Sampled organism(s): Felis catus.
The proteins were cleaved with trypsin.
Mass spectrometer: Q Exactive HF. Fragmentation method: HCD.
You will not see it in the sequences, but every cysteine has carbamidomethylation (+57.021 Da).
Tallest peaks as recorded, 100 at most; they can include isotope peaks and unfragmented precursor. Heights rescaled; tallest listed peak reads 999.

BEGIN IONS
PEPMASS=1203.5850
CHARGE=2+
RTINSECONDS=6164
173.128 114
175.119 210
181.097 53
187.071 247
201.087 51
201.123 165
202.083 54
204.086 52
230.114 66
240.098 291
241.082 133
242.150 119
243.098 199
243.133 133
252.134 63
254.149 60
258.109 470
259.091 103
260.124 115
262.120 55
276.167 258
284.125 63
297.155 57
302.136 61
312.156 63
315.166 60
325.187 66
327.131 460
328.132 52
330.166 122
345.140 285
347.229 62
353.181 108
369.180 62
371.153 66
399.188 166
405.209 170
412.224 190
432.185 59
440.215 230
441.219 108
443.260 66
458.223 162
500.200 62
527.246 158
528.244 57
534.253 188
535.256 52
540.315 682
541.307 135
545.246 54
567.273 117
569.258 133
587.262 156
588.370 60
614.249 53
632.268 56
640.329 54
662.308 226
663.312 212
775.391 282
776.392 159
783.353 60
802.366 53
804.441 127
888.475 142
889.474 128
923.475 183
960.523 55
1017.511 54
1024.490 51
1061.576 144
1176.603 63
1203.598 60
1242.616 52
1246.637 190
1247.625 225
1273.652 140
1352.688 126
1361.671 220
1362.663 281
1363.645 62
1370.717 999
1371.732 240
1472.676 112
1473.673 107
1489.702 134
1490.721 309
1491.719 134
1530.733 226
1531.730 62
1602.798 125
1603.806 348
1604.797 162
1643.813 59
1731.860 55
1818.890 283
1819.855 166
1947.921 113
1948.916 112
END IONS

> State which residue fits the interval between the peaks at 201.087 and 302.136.
Delta = 101.049; match: threonine (T) (residue mass 101.048).

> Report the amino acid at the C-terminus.
Lysine, i.e. K.

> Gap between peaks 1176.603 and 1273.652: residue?
Observed 97.049, residue mass 97.053, matched to proline (P).

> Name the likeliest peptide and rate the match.
- EATFNSLLCPPDTGVSEQLSLK - 0.99

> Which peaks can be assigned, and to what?
201.087: b2, 284.125: b3-H2O, 302.136: b3, 347.229: y3, 545.246: b5-H2O, 588.370: y5, 632.268: b6-H2O, 804.441: y7, 960.523: y9, 1061.576: y10, 1176.603: y11, 1273.652: y12, 1352.688: y13-H2O, 1370.717: y13, 1371.732: y13 iso1, 1530.733: y14, 1531.730: y14 iso1, 1643.813: y15

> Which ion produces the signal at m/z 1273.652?
You are looking at y12 at m/z 1273.652, which corresponds to the last 12 residues (PDTGVSEQLSLK), charge 1+.

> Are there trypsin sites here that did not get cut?
Count: 0.

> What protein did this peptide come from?
Alpha-2-macroglobulin (A2M, A0ABI7YCN6), residues 903 to 924.